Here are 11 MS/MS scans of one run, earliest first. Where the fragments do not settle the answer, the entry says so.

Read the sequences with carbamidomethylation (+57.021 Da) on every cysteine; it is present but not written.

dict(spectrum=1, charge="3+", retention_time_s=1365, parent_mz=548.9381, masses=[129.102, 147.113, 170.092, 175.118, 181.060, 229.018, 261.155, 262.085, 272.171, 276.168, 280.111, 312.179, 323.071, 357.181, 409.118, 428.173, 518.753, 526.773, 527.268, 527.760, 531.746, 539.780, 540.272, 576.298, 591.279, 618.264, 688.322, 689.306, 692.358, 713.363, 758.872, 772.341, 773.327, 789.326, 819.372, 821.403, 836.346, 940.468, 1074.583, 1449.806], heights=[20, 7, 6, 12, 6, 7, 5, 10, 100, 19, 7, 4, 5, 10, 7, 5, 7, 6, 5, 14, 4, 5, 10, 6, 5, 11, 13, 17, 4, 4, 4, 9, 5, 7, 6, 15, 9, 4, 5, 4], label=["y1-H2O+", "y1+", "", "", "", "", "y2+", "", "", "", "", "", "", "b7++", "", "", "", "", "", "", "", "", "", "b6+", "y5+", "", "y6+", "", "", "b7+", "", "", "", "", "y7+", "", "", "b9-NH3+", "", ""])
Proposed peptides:
  KSSSSVHLMPQSN[Deamidated]NK | 0.55
  KSSSSVHLMPQ[Deamidated]SNNK | 0.30
  KSSSSVHLMPQSNN[Deamidated]K | 0.05
The site of the modification is ambiguous.
Protein's organism: Homo sapiens

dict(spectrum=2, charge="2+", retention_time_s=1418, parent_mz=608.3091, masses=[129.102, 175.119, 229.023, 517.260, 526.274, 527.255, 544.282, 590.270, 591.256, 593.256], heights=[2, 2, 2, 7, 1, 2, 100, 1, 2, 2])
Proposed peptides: no reliable match

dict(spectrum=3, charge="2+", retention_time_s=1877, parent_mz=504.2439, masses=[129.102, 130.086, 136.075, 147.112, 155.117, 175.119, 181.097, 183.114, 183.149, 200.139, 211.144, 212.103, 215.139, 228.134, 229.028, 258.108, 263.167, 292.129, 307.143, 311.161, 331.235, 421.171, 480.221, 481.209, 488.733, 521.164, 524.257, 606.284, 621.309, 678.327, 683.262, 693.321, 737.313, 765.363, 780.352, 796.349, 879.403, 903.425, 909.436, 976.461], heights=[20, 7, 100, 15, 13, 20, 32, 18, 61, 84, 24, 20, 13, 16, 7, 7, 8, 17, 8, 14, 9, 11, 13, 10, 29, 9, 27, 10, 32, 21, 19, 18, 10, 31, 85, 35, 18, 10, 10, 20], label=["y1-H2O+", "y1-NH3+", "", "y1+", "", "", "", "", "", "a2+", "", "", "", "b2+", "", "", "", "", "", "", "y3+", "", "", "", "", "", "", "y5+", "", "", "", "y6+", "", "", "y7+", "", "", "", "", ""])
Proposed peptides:
  NLSSCDALK | 0.99
Cleavages seen: 5 of 8
Protein's organism: Homo sapiens
Specificity: one end was not made by the enzyme
Order taken from the database: N1-L2, C5-D6, A7-L8

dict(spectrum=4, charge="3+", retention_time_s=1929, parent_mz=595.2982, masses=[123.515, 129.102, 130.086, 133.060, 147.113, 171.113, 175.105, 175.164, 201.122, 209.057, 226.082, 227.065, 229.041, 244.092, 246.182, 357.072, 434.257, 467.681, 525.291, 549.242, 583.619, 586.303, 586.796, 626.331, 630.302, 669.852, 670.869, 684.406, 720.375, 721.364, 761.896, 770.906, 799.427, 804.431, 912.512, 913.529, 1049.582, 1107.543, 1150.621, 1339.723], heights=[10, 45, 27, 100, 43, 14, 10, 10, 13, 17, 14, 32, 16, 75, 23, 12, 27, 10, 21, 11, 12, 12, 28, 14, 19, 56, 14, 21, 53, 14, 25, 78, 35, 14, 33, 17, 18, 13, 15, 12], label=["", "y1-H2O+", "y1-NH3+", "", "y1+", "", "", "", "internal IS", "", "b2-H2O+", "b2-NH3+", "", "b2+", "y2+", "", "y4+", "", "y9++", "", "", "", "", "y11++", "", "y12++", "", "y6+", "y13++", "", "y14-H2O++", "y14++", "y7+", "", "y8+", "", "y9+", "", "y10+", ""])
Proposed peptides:
  DQTTSTTHIN[Deamidated]HISTVK | 0.99
Cleavages seen: 12 of 15
Protein's organism: Homo sapiens
Order taken from the database: D1-Q2, H11-I12, S13-T14

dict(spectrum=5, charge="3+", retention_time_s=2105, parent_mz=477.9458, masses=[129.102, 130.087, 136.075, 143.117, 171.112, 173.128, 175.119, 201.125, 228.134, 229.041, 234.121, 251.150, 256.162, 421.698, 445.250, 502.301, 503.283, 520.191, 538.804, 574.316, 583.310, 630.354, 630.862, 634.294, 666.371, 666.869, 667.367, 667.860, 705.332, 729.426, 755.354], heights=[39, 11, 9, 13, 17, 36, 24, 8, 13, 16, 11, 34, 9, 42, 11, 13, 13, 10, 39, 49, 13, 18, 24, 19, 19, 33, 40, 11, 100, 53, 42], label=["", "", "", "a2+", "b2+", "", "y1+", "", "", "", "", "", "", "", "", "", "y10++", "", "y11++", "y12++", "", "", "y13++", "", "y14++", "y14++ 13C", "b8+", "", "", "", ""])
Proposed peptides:
  VALAAGSPARPPPAR isolated at M+1 | 0.99
Cleavages seen: 7 of 14
Protein's organism: Homo sapiens
Order taken from the database: G6-P8, A9-A14

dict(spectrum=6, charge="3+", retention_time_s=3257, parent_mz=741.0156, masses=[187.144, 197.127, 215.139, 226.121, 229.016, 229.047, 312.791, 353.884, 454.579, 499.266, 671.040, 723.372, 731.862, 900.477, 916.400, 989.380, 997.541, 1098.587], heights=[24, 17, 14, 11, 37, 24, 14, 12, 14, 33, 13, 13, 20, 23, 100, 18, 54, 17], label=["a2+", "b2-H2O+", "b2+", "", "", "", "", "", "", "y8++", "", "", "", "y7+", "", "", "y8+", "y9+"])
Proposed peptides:
  LTESSDEAAAM[Oxidation]TPPEEELKR isolated at M+1 | 0.60
  anything else | 0.40

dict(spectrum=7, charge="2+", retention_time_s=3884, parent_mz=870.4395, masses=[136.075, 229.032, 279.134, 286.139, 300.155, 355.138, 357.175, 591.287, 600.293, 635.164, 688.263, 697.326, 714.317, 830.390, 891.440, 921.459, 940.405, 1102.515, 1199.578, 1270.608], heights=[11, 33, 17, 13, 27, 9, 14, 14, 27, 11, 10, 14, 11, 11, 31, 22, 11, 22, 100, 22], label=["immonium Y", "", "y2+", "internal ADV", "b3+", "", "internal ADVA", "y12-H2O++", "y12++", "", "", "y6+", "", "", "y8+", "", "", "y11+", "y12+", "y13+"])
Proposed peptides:
  LADVAAPPGGPPPPHSPY | 0.90
Cleavages seen: 7 of 17
Protein's organism: Homo sapiens
Specificity: one end was not made by the enzyme
Order taken from the database: L1-D3, V4-A5, P8-G10, P13-S16, P17-Y18

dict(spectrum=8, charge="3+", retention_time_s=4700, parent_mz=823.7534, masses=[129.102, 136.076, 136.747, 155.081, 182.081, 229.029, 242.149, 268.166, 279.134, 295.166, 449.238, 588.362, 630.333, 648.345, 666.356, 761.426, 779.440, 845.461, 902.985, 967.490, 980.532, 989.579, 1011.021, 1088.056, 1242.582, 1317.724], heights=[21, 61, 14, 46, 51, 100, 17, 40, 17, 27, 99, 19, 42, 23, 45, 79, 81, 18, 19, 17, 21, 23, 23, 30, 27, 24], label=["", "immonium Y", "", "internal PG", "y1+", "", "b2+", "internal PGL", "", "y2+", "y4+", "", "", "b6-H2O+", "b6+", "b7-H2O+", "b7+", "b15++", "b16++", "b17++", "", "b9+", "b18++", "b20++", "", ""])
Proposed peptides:
  LQTVHSIPLTINKEDDESPGLY | 0.90
Cleavages seen: 10 of 21
Protein's organism: Homo sapiens
Specificity: one end was not made by the enzyme
Order taken from the database: L1-Q2, T3-S6, P8-L9, T10-D15, P19-G20

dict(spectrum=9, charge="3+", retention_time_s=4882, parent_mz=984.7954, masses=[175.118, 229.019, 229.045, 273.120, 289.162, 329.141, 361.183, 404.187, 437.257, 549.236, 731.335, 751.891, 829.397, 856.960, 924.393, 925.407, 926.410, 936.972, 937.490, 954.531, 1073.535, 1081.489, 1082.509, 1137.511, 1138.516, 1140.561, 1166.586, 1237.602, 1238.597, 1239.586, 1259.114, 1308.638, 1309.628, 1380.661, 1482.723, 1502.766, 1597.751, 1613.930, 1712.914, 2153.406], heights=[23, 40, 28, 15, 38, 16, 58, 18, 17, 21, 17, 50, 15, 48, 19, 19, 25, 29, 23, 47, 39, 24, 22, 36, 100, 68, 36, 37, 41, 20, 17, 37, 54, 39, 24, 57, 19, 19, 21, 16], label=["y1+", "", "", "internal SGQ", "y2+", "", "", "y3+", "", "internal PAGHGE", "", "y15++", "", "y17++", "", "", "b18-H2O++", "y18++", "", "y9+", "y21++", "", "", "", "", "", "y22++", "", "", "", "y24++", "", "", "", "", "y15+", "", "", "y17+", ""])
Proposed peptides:
  SCTSGQWSSVCPLPAGHGEPGIAVLDNR | 0.90
Cleavages seen: 10 of 27
Protein's organism: Homo sapiens
Specificity: one end was not made by the enzyme
Order taken from the database: S1-S4, G5-Q6, S8-V10, P12-L13, P14-E19, P20-L25

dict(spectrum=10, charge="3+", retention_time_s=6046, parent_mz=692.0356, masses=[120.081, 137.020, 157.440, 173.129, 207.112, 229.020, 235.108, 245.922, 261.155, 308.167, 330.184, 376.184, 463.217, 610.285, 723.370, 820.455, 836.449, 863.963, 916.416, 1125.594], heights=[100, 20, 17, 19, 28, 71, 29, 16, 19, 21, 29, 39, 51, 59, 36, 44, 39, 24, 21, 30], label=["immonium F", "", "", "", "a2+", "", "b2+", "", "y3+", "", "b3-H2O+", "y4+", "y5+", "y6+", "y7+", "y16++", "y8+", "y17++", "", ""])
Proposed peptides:
  FSLSPAGHSLQILLFSN[Deamidated]GGK | 0.90
Cleavages seen: 9 of 19
Protein's organism: Homo sapiens
Order taken from the database: F1-S2, P5-I12, G18-K20

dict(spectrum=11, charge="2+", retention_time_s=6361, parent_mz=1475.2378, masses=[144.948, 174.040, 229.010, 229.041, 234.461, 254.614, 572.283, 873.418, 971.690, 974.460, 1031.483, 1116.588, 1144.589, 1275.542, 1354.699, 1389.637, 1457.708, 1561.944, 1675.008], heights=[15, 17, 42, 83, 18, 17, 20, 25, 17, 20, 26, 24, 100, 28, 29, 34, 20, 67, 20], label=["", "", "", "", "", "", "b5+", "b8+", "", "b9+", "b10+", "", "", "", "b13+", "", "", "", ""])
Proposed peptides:
  AIYHSLGMTGIPIINVNNNCATGSTALF | 0.60
  anything else | 0.40

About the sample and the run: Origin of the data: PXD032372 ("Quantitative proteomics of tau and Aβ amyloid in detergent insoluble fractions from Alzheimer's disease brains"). The sample comes from Homo sapiens. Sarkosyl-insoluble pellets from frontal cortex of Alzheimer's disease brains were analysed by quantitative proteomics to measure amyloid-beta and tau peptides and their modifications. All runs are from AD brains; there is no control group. Sample details: material: frontal cortex; clinical group: Alzheimer's disease. Enzyme used for proteolysis: trypsin. Setup: Orbitrap Eclipse, HCD.